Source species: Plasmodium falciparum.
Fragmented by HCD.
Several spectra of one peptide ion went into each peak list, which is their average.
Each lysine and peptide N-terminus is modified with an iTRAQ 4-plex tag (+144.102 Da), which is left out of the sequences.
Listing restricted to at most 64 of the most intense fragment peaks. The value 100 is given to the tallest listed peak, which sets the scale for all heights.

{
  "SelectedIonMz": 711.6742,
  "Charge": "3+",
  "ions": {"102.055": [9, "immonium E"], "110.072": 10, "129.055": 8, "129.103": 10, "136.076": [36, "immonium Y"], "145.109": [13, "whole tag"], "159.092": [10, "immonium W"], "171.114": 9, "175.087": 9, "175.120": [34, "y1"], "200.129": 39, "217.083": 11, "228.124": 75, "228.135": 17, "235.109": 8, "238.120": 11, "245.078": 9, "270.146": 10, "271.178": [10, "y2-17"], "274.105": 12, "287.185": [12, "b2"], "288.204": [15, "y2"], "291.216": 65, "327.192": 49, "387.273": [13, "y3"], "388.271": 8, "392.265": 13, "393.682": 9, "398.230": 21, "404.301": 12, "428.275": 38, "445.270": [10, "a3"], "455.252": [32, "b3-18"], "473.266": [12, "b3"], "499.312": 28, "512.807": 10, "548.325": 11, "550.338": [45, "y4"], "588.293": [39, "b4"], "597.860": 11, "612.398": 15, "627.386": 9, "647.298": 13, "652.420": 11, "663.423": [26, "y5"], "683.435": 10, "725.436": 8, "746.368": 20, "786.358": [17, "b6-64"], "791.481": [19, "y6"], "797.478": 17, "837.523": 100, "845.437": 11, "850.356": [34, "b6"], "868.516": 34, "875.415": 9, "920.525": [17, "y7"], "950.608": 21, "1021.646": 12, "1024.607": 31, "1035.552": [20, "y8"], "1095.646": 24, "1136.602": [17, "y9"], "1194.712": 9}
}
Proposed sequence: AAWDM(+15.99)DFTDEQIYVLR (confidence 99%)
Mods: oxidation on M5 | Molecular formula: C93[13C]3H141N22[15N]O30S | Matched intensity: 34%